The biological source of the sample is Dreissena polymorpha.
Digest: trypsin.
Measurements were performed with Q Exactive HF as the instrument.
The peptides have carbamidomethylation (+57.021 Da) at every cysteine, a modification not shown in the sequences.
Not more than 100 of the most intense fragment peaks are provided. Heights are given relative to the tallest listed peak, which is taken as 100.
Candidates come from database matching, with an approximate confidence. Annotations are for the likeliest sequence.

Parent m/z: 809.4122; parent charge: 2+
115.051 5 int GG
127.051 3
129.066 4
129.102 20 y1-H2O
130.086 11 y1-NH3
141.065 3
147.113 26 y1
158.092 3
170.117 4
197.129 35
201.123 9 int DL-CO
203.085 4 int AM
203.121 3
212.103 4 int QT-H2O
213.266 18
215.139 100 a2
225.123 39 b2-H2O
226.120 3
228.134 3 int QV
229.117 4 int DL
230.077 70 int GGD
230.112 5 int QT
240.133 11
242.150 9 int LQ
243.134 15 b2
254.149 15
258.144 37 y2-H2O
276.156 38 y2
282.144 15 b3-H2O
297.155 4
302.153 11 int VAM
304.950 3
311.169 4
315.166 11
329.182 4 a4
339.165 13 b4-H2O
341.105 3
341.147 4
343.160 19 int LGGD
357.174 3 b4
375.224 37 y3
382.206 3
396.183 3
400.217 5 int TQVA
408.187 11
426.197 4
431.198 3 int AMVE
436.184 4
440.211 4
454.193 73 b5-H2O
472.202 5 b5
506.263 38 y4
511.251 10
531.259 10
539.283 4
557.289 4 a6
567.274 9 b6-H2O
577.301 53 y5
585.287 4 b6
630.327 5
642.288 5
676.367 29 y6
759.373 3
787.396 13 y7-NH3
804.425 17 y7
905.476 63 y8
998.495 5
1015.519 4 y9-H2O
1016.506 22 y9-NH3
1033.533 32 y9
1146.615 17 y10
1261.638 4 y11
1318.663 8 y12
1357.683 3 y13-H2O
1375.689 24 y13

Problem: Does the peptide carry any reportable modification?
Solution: None to report.

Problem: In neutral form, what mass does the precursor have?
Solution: The calculation (m/z − 1.00728) × 2 returns 1616.810 Da.

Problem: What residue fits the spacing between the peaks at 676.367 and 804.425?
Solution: A difference of 128.058 is observed; it matches glutamine (Q), residue mass 128.059.

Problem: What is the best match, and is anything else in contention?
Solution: ELGGDLQTQVAMVEK
Confidence: very strong
Next best: none found